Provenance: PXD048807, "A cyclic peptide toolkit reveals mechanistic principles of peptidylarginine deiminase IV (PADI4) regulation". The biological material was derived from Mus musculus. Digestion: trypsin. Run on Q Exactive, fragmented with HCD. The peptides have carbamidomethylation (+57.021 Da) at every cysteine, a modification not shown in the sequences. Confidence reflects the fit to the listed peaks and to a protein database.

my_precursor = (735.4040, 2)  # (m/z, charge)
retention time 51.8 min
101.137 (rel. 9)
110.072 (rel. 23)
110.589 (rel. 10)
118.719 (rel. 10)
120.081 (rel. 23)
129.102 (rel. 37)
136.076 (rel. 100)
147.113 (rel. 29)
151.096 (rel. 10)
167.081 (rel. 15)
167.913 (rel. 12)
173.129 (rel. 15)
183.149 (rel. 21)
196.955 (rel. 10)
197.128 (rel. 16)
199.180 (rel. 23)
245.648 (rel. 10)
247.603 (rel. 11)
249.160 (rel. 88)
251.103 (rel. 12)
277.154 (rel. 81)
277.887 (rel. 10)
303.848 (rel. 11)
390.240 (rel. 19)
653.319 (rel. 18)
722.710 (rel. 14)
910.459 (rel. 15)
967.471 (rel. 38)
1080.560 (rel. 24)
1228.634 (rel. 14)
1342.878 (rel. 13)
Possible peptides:
#1 YIILGSAVGGGYTAK (0.90)
PTMs: none | Formula: C68H108N16O20 | Theoretical neutral mass: 1468.7926 Da | Share of listed intensity explained: 61% | Bonds covered: 6 of 14 | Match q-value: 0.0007 | Observed mass: 1468.793 Da | Residues whose order the peaks leave open: Y1-I2, S6-V8, G9-A14
Identified fragments:
101.137 (rel. 9) [n/a]
110.072 (rel. 23) [n/a]
110.589 (rel. 10) [n/a]
118.719 (rel. 10) [n/a]
120.081 (rel. 23) [n/a]
129.102 (rel. 37) [y(1)-H2O]
136.076 (rel. 100) [immonium Y]
147.113 (rel. 29) [y(1)]
151.096 (rel. 10) [n/a]
167.081 (rel. 15) [n/a]
167.913 (rel. 12) [n/a]
173.129 (rel. 15) [n/a]
183.149 (rel. 21) [n/a]
196.955 (rel. 10) [n/a]
197.128 (rel. 16) [n/a]
199.180 (rel. 23) [n/a]
245.648 (rel. 10) [n/a]
247.603 (rel. 11) [n/a]
249.160 (rel. 88) [a(2)]
251.103 (rel. 12) [n/a]
277.154 (rel. 81) [b(2)]
277.887 (rel. 10) [n/a]
303.848 (rel. 11) [n/a]
390.240 (rel. 19) [b(3)]
653.319 (rel. 18) [y(7)]
722.710 (rel. 14) [n/a]
910.459 (rel. 15) [y(10)]
967.471 (rel. 38) [y(11)]
1080.560 (rel. 24) [y(12)]
1228.634 (rel. 14) [n/a]
1342.878 (rel. 13) [n/a]